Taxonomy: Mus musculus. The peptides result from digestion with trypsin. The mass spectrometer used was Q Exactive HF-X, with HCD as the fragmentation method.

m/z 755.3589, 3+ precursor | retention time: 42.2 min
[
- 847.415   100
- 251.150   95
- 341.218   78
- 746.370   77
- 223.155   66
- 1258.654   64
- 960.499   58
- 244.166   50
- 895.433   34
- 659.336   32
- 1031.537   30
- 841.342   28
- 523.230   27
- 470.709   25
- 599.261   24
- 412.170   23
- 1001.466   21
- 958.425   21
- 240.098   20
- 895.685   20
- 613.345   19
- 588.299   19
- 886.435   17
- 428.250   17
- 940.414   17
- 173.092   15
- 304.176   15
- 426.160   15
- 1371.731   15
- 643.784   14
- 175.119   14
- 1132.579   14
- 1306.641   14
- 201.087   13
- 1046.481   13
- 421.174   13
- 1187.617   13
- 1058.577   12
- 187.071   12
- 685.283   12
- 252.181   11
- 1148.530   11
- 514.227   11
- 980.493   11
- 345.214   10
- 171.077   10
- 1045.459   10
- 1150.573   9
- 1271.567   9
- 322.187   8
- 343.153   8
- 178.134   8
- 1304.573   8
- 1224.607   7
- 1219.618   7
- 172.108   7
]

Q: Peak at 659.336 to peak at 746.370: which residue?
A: Gap 87.034: serine (S), residue mass 87.032.

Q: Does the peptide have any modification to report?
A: No, none to report.

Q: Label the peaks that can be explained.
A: 173.09 (internal TA); 187.07 (internal GE); 201.09 (internal AE); 240.10 (b3-NH3); 244.17 (y2); 345.21 (y3); 426.16 (b5-NH3); 588.30 (y5); 659.34 (y6); 746.37 (y7); 841.34 (b10-H2O); 847.42 (y8); 940.41 (b11-H2O); 958.43 (b11); 960.50 (y9); 1031.54 (y10); 1045.46 (b12); 1132.58 (y11); 1219.62 (y12); 1304.57 (b15); 1306.64 (y13)

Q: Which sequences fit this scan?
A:
#1 QGAGEGGQSSVSSTALTSAENTPK [very strong, 99%]
Probably mixed in: HLAESESLLTSPPK (2+, m/z 754.90): 251.15 (b2); 322.19 (b3); 341.22 (y3); 428.25 (y4); 1058.58 (y10); 1187.62 (y11); 1258.65 (y12); 1371.73 (y13)